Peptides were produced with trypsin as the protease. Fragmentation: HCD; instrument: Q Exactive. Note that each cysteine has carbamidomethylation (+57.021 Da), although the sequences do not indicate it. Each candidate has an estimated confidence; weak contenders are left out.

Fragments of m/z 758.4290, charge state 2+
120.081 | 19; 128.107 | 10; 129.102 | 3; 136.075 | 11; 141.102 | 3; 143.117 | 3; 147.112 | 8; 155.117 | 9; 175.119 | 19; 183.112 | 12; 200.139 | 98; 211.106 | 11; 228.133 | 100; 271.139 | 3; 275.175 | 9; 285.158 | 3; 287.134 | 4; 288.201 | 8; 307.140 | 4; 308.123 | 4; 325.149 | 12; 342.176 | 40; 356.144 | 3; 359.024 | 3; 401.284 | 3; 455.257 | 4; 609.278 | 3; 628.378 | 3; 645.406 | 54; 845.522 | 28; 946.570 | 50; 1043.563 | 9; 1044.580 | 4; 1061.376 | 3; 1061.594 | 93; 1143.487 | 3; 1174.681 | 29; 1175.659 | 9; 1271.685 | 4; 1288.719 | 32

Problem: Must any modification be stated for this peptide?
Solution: The answer is no.

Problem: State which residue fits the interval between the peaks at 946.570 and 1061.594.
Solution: Observed 115.024, residue mass 115.027, matched to aspartate (D).

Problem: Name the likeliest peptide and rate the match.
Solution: NLNIDTSLPFILR
Posterior probability: 99%
Could also be: none

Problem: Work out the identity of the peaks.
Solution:
120.081: Imm-F
175.119: y1
200.139: a2
211.106: b2-NH3
228.133: b2
288.201: y2
325.149: b3-NH3
342.176: b3
401.284: y3
455.257: b4
628.378: y5-NH3
645.406: y5
845.522: y7
946.570: y8
1061.594: y9
1174.681: y10
1271.685: y11-NH3
1288.719: y11